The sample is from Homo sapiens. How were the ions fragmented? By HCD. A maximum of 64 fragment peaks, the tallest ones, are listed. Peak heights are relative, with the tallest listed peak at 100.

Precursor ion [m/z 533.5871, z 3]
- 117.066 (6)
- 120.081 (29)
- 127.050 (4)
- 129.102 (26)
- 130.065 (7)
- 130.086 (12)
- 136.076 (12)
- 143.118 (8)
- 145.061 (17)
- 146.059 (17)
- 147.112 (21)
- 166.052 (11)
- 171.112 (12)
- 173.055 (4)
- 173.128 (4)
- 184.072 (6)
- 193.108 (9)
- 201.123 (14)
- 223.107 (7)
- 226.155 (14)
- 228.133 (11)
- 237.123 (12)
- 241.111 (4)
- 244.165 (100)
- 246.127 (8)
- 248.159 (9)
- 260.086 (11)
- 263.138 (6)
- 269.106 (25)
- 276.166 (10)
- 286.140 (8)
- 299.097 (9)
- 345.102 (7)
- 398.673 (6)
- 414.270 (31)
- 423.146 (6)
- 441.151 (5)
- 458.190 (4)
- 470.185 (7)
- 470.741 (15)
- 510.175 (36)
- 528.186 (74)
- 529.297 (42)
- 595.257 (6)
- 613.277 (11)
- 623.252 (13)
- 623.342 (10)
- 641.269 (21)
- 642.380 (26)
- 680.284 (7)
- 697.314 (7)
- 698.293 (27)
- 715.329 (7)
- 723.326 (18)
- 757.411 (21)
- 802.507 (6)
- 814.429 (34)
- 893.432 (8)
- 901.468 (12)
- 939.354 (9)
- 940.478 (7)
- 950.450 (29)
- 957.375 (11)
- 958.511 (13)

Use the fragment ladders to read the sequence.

From precursor m/z 533.5871 and charge 3+, the neutral mass comes to 1597.739 Da.

The y series is read from the C-terminus and starts from water plus a proton (19.018):
y1 147.112: +128.094 = K
y2 244.165: +97.053 = P
y4 414.270: +170.105 = a gap consistent with A + V, or G + L/I
y5 529.297: +115.027 = D
y6 642.380: +113.083 = L/I
y7 757.411: +115.031 = D
y8 814.429: +57.018 = G
y9 901.468: +87.039 = S
MH+ minus the last y ion: 697.28 = a gap of unknown composition

b ladder from the N-terminus, baseline proton = 1.007:
b2 269.106: +268.099 = a gap consistent with H + M
b4 441.151: +172.045 = a gap consistent with D + G
b5 528.186: +87.035 = S
b6 641.269: +113.083 = L/I
b7 698.293: +57.024 = G
b? 957.375: +259.082 = a gap consistent with C(+57.02) + V, or M + Q

So far the sequence reads [268.099][172.045]SLGSGDLD[170.105]PK, with masses in place of the unread parts. L stands for leucine or isoleucine, which have the same mass.

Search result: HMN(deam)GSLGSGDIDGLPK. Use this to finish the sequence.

Gap 268.099 -> HM (268.099)
Gap 172.045 -> N(deam)G (172.048)
Gap 170.105 -> GL (170.106)
Total: 1597.741 Da calculated, 1597.739 Da from the precursor.

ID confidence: 99%
Fragment annotation:
117.066: internal-GS-CO
127.050: internal-GS-H2O
129.102: y1-H2O
130.086: y1-NH3
143.118: internal-LG-CO
145.061: internal-GS
147.112: y1
171.112: internal-LG
173.055: internal-N(deam)G
173.128: internal-SL-CO
201.123: internal-SL
226.155: y2-H2O
241.111: a2
244.165: y2
260.086: internal-N(deam)GS
269.106: b2
286.140: internal-GDI
414.270: y4
423.146: b4-H2O
441.151: b4
470.185: b10-H2O++
470.741: y10-H2O++
510.175: b5-H2O
528.186: b5
529.297: y5
613.277: a6
641.269: b6
642.380: y6
680.284: b7-H2O
698.293: b7
757.411: y7
814.429: y8
901.468: y9
939.354: b10-H2O
940.478: y10-H2O
957.375: b10